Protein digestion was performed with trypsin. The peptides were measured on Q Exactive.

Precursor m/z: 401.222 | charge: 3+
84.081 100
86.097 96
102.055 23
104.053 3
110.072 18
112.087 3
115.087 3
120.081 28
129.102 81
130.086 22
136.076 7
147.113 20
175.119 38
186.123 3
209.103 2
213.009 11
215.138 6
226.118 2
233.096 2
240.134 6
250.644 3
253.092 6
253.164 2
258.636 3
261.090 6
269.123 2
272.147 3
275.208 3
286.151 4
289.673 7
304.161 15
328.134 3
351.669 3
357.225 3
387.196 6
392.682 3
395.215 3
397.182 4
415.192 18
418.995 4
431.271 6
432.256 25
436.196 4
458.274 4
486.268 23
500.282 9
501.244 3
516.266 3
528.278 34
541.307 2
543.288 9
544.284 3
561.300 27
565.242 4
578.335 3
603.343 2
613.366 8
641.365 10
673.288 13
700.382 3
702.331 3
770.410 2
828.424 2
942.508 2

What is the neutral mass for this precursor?
A neutral mass of 1200.644 Da follows from (m/z − 1.00728) × 3.

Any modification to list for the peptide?
No, none to report.

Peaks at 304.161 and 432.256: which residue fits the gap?
The residue matching the gap of 128.095 is lysine (K), residue mass 128.095.

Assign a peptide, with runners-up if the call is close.
* ERELLEKER (almost certain, 99%)

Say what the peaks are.
imm(K-NH3) = 84.08, imm(L/I) = 86.10, y1 = 175.12, b4 = 528.28, y4 = 561.30, y3 = 432.26, a1 = 102.06, b3 = 415.19, y2 = 304.16, b5 = 641.37, y4-H2O = 543.29, a4 = 500.28, a5 = 613.37, a3 = 387.20, b2 = 286.15, b3-H2O = 397.18, y4-H2O 2+ = 272.15, prec-H2O 3+ = 395.22, imm(R-NH3) = 112.09, b2-NH3 = 269.12, b6 = 770.41
Likely interfering peptide: LRSEIDNVKK, charge 3, m/z 401.23; its peaks: y1 = 147.11, y2 = 275.21, b3 = 357.23, b4 = 486.27, y5 = 603.34, b7 = 828.42